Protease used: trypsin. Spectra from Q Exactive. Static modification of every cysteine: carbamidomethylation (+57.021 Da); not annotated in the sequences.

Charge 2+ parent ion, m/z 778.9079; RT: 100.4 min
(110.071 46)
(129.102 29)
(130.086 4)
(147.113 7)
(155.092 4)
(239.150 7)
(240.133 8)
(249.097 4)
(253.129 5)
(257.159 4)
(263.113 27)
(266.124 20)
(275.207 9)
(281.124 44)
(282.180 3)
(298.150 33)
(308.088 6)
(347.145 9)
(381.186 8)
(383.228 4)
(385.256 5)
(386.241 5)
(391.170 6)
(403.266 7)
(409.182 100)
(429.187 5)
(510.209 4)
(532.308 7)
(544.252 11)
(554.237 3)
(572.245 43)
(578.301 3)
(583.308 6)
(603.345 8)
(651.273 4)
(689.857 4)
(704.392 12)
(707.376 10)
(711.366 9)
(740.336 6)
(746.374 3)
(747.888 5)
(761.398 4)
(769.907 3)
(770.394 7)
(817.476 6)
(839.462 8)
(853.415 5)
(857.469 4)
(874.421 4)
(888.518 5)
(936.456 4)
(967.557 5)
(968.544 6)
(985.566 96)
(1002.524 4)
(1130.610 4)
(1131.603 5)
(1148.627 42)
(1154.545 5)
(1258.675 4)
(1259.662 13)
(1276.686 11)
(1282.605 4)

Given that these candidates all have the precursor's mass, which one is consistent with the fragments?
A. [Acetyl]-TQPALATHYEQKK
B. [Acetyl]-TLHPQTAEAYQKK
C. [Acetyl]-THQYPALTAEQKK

It is C, [Acetyl]-THQYPALTAEQKK.

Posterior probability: 99%
Assignments: 147.113 y1, 275.207 y2, 403.266 y3, 532.308 y4, 603.345 y5, 704.392 y6, 817.476 y7, 888.518 y8, 985.566 y9, 1148.627 y10, 1276.686 y11, 707.376 y12++, 281.124 b2, 409.182 b3, 572.245 b4, 740.336 b6, 853.415 b7, 1154.545 b10, 1282.605 b11, 129.102 y1-H2O, 130.086 y1-NH3, 385.256 y3-H2O, 386.241 y3-NH3, 967.557 y9-H2O, 968.544 y9-NH3, 1130.610 y10-H2O, 1131.603 y10-NH3, 1258.675 y11-H2O, 1259.662 y11-NH3, 263.113 b2-H2O, 391.170 b3-H2O, 554.237 b4-H2O, 936.456 b8-H2O, 253.129 a2, 381.186 a3, 544.252 a4, 769.907 parent-H2O++, 770.394 parent-NH3++, 257.159 internal QK, 266.124 internal HQ, 282.180 internal PAL, 383.228 internal PALT, 429.187 internal HQY, 583.308 internal PALTAE, 110.071 Imm-H